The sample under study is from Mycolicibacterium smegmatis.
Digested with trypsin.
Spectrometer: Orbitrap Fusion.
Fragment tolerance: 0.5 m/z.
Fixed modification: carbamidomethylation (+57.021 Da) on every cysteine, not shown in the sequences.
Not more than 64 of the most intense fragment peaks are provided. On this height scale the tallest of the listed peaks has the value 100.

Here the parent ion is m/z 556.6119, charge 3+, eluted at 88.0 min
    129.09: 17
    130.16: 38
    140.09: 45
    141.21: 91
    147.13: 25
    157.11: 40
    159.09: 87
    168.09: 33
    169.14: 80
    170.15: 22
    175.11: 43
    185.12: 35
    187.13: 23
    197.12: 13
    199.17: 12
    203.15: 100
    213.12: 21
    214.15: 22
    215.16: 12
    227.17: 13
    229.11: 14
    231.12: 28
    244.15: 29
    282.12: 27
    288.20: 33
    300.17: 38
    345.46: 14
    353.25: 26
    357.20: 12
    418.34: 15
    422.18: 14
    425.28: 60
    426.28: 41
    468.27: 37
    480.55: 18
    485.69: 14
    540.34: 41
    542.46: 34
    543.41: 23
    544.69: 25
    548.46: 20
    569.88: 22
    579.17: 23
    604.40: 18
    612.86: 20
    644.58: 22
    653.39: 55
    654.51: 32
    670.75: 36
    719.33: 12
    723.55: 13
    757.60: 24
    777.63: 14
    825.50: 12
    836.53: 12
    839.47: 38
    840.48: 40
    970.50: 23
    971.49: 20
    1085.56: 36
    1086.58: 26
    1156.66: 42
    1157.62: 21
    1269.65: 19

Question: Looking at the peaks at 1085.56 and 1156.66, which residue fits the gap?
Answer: The peaks are 71.10 apart, matching alanine (A) with residue mass 71.04.

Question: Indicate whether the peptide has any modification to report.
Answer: No, none.

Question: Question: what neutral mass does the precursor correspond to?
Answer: Computed: 1666.814 Da. Method: (m/z − 1.00728) × 3.

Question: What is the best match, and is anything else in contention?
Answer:
#1 TEPALADMWLDHLR: near certain

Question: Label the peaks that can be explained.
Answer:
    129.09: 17 n/a
    130.16: 38 n/a
    140.09: 45 n/a
    141.21: 91 n/a
    147.13: 25 n/a
    157.11: 40 y1-H2O
    159.09: 87 imm W
    168.09: 33 n/a
    169.14: 80 n/a
    170.15: 22 n/a
    175.11: 43 y1
    185.12: 35 n/a
    187.13: 23 n/a
    197.12: 13 n/a
    199.17: 12 n/a
    203.15: 100 a2
    213.12: 21 b2-H2O or y3++
    214.15: 22 n/a
    215.16: 12 n/a
    227.17: 13 n/a
    229.11: 14 n/a
    231.12: 28 b2
    244.15: 29 n/a
    282.12: 27 n/a
    288.20: 33 y2
    300.17: 38 a3
    345.46: 14 n/a
    353.25: 26 n/a
    357.20: 12 n/a
    418.34: 15 n/a
    422.18: 14 n/a
    425.28: 60 y3
    426.28: 41 n/a
    468.27: 37 n/a
    480.55: 18 n/a
    485.69: 14 y7++
    540.34: 41 y4
    542.46: 34 n/a
    543.41: 23 n/a
    544.69: 25 n/a
    548.46: 20 n/a
    569.88: 22 y9-H2O++
    579.17: 23 y9++
    604.40: 18 n/a
    612.86: 20 n/a
    644.58: 22 n/a
    653.39: 55 y5
    654.51: 32 n/a
    670.75: 36 y11++
    719.33: 12 y12++
    723.55: 13 n/a
    757.60: 24 n/a
    777.63: 14 n/a
    825.50: 12 n/a
    836.53: 12 n/a
    839.47: 38 y6
    840.48: 40 n/a
    970.50: 23 y7
    971.49: 20 n/a
    1085.56: 36 y8
    1086.58: 26 y8 iso1
    1156.66: 42 y9
    1157.62: 21 y9 iso1
    1269.65: 19 y10

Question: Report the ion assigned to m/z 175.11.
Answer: m/z 175.11 is assigned as y1, that is, the last residue (R), charge 1+.